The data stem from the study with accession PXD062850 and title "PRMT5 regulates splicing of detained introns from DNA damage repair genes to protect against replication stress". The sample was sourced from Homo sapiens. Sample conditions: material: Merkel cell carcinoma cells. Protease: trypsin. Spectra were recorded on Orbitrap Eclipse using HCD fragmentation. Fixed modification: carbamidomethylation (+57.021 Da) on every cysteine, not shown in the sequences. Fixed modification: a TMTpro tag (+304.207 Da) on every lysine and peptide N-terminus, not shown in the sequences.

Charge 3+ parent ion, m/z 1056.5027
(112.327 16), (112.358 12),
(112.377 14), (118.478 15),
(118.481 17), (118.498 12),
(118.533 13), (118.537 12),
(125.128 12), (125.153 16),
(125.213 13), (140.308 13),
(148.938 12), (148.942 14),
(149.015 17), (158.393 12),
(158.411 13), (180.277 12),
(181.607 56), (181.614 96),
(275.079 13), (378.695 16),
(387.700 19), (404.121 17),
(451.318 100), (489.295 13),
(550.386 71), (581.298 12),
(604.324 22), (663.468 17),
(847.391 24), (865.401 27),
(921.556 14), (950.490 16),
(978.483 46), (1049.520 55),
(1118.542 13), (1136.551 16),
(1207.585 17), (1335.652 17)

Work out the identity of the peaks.
451.318 [y1 +K], 550.386 [y2 +V], 663.468 [y3 +L], 921.556 [y5 +EE], 489.295 [b2 +PS], 604.324 [b3 +D], 865.401 [b5 +CT], 978.483 [b6 +L], 1049.520 [b7 +A], 1136.551 [b8 +S], 1207.585 [b9 +A], 1335.652 [b10 +Q], 847.391 [b5-18], 1118.542 [b8-18], 950.490 [a6], 275.079 [int(CN)], 404.121 [int(CNE)]

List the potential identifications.
1. PSDCTLASAQCNEYSEEEELVK	0.99

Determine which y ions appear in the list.
y1, y2, y3 and y5.